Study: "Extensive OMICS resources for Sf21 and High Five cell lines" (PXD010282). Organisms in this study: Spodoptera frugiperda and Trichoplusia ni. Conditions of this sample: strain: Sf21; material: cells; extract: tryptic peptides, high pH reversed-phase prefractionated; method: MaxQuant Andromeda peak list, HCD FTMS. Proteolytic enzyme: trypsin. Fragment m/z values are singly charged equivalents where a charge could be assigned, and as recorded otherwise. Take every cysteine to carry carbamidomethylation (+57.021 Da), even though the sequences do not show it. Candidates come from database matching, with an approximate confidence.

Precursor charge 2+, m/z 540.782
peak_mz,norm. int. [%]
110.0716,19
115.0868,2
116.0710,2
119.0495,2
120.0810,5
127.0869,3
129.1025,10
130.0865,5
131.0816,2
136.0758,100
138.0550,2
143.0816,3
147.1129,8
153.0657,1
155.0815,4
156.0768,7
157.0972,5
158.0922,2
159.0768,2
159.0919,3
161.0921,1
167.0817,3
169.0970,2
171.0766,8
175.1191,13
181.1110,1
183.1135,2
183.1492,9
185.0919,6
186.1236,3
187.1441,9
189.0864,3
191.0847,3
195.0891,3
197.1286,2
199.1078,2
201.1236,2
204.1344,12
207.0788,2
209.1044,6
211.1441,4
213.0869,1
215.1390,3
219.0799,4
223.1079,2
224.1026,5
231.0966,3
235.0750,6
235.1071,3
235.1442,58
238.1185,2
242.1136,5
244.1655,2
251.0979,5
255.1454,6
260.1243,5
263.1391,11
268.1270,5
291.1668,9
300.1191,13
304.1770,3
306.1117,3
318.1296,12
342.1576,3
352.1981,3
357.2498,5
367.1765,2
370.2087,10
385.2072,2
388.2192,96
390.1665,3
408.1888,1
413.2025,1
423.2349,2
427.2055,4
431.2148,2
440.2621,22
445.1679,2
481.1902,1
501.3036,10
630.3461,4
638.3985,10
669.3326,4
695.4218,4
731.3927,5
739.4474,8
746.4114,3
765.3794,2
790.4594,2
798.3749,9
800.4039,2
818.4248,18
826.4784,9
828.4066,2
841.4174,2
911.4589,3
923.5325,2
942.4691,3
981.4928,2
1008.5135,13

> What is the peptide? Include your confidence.
VYSTEIPSGK
How sure: secure

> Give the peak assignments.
[(129.10, "y1-H2O"), (130.09, "y1-NH3"), (136.08, "imm(Y)"), (147.11, "y1"), (157.10, "internal-PS-CO"), (161.09, "internal-ST-CO"), (167.08, "internal-PS-H2O"), (171.08, "internal-ST-H2O"), (183.15, "internal-IP-CO"), (185.09, "internal-PS"), (186.12, "y2-H2O"), (189.09, "internal-ST"), (204.13, "y2"), (211.14, "internal-IP"), (213.09, "internal-TE-H2O"), (224.10, "internal-PSG-H2O"), (231.10, "internal-TE"), (235.14, "a2"), (242.11, "internal-PSG"), (263.14, "b2"), (291.17, "y3"), (300.12, "internal-STE-H2O"), (318.13, "internal-STE"), (370.21, "y4-H2O"), (388.22, "y4"), (431.21, "internal-STEI"), (481.19, "internal-YSTE"), (501.30, "y5"), (630.35, "y6"), (731.39, "y7"), (818.42, "y8"), (981.49, "y9")]

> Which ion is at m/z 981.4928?
Identity of m/z 981.4928: y9 - the last 9 residues (YSTEIPSGK), charge 1+.